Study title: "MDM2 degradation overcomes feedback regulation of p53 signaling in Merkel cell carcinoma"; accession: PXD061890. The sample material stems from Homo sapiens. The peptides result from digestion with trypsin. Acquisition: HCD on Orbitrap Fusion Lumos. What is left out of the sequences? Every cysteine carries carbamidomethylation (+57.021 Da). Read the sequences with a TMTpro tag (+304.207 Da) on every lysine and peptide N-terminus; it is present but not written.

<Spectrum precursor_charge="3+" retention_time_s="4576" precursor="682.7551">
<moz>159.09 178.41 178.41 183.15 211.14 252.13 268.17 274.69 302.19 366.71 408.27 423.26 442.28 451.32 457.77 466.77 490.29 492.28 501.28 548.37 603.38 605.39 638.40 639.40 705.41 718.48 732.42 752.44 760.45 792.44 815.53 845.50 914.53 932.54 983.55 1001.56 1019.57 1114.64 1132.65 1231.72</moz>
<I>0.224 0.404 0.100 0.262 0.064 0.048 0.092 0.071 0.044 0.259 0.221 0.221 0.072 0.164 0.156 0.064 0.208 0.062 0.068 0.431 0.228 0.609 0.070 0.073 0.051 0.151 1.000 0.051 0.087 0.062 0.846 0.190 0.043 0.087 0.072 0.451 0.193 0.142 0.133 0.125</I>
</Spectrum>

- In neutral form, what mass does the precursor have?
  2045.243 Da, i.e. (m/z − 1.00728) × 3.

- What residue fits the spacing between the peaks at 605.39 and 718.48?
  The residue mass of leucine or isoleucine (L/I) is 113.08, which matches the gap of 113.09.

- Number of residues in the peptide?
  Peptide length = 14 residues.

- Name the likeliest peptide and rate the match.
  GQLEISSLVPLGPK
Conf.: confident
Also possible: none close

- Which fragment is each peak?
  y(1) at 451.32, y(2) at 548.37, y(2)^2 at 274.69, y(3) at 605.39, y(4) at 718.48, y(5) at 815.53, y(5)^2 at 408.27, b(2) at 490.29, b(3) at 603.38, b(4) at 732.42, b(5) at 845.50, b(6) at 932.54, b(7) at 1019.57, b(8) at 1132.65, b(9) at 1231.72, b(6)-H2O at 914.53, b(7)-H2O at 1001.56, b(8)-H2O at 1114.64, int(PL-CO) at 183.15, int(PL) at 211.14, int(PLG) at 268.17

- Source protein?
  Rho guanine nucleotide exchange factor 10-like protein (ARHGEF10L, Q9HCE6), residues 583 to 596.

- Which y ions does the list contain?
  y1, y2, y3, y4 and y5.

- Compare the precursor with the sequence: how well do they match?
  theoretical_mz=682.7533; error=+2.6 ppm.

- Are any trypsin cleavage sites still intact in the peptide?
  Zero missed sites.